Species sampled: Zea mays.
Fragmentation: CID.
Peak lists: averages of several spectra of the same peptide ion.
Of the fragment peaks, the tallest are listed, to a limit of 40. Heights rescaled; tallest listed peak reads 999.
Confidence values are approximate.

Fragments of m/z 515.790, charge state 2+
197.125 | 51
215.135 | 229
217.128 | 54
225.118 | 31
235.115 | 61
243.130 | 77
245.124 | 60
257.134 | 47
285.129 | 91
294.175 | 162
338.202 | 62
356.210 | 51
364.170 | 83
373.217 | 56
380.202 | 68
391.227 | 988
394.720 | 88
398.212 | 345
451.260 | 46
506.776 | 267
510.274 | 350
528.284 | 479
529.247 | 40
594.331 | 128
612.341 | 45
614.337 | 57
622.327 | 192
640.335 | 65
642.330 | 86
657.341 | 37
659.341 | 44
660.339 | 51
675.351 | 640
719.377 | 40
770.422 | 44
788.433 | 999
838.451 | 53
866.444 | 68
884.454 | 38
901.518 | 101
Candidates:
1. EILFHPFK: firm
Mods: none
Formula: C52H75N11O11
Intensity explained: 89%
Backbone bonds with an ion: 7 of 7
Order taken from the database: none
Ion assignments:
197.125 | 51 "?"
215.135 | 229 "a2"
217.128 | 54 "internal PF-28"
225.118 | 31 "b2-18"
235.115 | 61 "internal HP"
243.130 | 77 "b2"
245.124 | 60 "internal PF"
257.134 | 47 "internal FH-28"
285.129 | 91 "internal FH"
294.175 | 162 "y2"
338.202 | 62 "b3-18"
356.210 | 51 "b3"
364.170 | 83 "?"
373.217 | 56 "y3-18"
380.202 | 68 "?"
391.227 | 988 "y3"
394.720 | 88 "y6(2+)"
398.212 | 345 "internal LFH"
451.260 | 46 "y7(2+)"
506.776 | 267 "prec-18(2+)"
510.274 | 350 "y4-18"
528.284 | 479 "y4"
529.247 | 40 "internal FHPF"
594.331 | 128 "?"
612.341 | 45 "a5"
614.337 | 57 "?"
622.327 | 192 "b5-18"
640.335 | 65 "b5"
642.330 | 86 "?"
657.341 | 37 "?"
659.341 | 44 "?"
660.339 | 51 "?"
675.351 | 640 "y5"
719.377 | 40 "b6-18"
770.422 | 44 "?"
788.433 | 999 "y6"
838.451 | 53 "?"
866.444 | 68 "b7-18"
884.454 | 38 "b7"
901.518 | 101 "y7"